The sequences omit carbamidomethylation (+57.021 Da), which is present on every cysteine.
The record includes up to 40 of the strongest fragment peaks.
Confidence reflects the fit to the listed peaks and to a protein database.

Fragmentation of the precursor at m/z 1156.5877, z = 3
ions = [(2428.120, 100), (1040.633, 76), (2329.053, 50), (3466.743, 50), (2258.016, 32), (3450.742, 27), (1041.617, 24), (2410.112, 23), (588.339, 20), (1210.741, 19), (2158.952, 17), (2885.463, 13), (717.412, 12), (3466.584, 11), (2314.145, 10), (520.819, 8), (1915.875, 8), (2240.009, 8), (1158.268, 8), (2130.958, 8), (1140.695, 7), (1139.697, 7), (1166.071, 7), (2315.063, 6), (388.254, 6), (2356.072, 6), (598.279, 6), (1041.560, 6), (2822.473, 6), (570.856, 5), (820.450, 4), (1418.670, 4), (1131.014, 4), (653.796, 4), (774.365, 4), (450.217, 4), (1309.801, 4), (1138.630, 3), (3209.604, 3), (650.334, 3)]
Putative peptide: RIYEDSDADLQLQGFYDEVAVPLLTDIQLK (prob. 90%)
Elemental formula: C156H243N37O52; Error: -2.7 ppm; Cleavages seen: 8 of 29; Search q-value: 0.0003; Observed mass: 3466.741 Da; Residues the ladder does not order: R1-Q11, L12-Q13, G14-E18, P22-L24, T25-I27, Q28-K30
Peak assignments:
388.254  y3
717.412  y6
1040.633  y9
520.819  y9(2+)
1139.697  y10
1210.741  y11
1309.801  y12
653.796  b11(2+)
774.365  b13(2+)
2158.952  b18
2258.016  b19
2329.053  b20
2428.120  b21
2240.009  b19-H2O
2410.112  b21-H2O
2130.958  a18
1140.695  y10 iso1

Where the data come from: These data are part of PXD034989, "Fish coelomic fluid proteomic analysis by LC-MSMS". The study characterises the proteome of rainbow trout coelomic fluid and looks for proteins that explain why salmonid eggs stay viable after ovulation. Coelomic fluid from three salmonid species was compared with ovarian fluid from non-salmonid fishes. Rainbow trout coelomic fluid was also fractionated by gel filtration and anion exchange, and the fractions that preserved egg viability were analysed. Enzyme: trypsin. Measurements were performed with timsTOF Pro as the instrument.